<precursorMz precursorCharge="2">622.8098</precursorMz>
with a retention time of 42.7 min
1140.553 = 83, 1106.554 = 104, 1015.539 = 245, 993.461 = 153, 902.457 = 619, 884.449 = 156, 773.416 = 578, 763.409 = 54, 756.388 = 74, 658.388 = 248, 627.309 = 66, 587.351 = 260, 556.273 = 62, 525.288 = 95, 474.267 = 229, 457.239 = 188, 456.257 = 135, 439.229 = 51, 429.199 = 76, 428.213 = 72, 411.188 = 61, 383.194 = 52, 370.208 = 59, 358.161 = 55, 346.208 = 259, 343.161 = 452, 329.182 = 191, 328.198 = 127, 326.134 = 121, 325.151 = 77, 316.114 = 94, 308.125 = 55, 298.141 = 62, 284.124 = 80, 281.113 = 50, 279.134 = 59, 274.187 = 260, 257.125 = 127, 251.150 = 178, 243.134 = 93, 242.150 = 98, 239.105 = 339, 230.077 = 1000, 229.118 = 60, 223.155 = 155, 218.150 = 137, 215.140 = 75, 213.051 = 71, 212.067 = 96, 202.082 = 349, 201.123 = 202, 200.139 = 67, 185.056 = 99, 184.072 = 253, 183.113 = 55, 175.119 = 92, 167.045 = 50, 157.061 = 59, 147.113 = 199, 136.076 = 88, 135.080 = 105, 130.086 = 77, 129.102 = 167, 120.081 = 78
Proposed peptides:
#1 NDLEDALQQAK, probability 99%
Elemental formula: C51H85N15O21; Calculated mass: 1243.6044 Da; Precursor mass error: +0.5 ppm; Intensity explained: 71%; Species: Homo sapiens; Neutral mass: 1243.605 Da; Specificity: one end was not made by the enzyme; Order not fixed by the main ion series: N1-D2
Fragment matches:
129.102 → y1-H2O
130.086 → y1-NH3
147.113 → y1
200.139 → y2-H2O
201.123 → y2-NH3
202.082 → a2
212.067 → b2-H2O
213.051 → b2-NH3
215.140 → internal-LE-CO
218.150 → y2
229.118 → internal-DL
230.077 → b2
242.150 → internal-LQ
243.134 → internal-LE
257.125 → internal-QQ
316.114 → internal-EDA
325.151 → b3-H2O
326.134 → b3-NH3
328.198 → y3-H2O
329.182 → y3-NH3
343.161 → b3
346.208 → y3
358.161 → internal-DLE
370.208 → internal-LQQ
428.213 → internal-DALQ
429.199 → internal-LEDA
456.257 → y4-H2O
457.239 → y4-NH3
474.267 → y4
587.351 → y5
658.388 → y6
756.388 → y7-NH3
773.416 → y7
884.449 → y8-H2O
902.457 → y8
1015.539 → y9

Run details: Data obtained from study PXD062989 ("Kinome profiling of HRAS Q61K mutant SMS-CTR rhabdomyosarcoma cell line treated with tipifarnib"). The sample material stems from Homo sapiens. Experimental condition: strain: SMS-CTR; material: rhabdomyosarcoma cell line; genotype: HRAS Q61K mutant; extract: multiplexed kinase inhibitor bead enrichment. The sample was digested using trypsin. Recorded with HCD fragmentation (instrument: Q Exactive HF).